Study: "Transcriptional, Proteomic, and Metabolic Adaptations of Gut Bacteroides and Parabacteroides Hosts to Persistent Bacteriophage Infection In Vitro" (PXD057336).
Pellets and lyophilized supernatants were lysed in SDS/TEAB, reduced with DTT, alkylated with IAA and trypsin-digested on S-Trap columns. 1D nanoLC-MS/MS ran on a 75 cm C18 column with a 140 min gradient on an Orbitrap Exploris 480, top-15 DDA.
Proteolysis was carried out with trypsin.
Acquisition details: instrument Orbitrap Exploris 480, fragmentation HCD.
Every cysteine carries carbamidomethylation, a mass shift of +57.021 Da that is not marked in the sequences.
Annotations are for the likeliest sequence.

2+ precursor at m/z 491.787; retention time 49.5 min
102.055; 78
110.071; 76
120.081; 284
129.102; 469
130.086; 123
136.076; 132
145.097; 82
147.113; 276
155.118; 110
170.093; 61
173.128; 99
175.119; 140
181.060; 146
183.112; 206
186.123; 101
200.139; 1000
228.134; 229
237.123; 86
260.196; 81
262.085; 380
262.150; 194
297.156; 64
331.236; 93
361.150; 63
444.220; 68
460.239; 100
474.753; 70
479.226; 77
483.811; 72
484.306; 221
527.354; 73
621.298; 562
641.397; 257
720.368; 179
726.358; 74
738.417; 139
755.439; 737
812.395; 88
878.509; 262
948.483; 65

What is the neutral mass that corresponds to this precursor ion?
981.559 Da, from (m/z − 1.00728) × 2.

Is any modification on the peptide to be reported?
The answer is no.

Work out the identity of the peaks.
200.139: a2 | 755.439: y8 | 129.102: y1-H2O | 147.113: y1 | 641.397: y7 | 228.134: b2 | 738.417: y8-NH3 | 130.086: y1-NH3 | 331.236: y3 | 260.196: y2 | 527.354: y5

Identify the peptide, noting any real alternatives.
- NLNGGPVALK | high

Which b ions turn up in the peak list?
b2.

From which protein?
Alpha-2-macroglobulin (DWZ32_09910, A0AB37MBP1, Bacteroides intestinalis), residues 803 to 812 (shared; other genes: 1).

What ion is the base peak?
mz=200.139; ion=a2; description=the first 2 residues (NL), charge 1+, minus CO

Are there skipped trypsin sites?
The peptide contains none.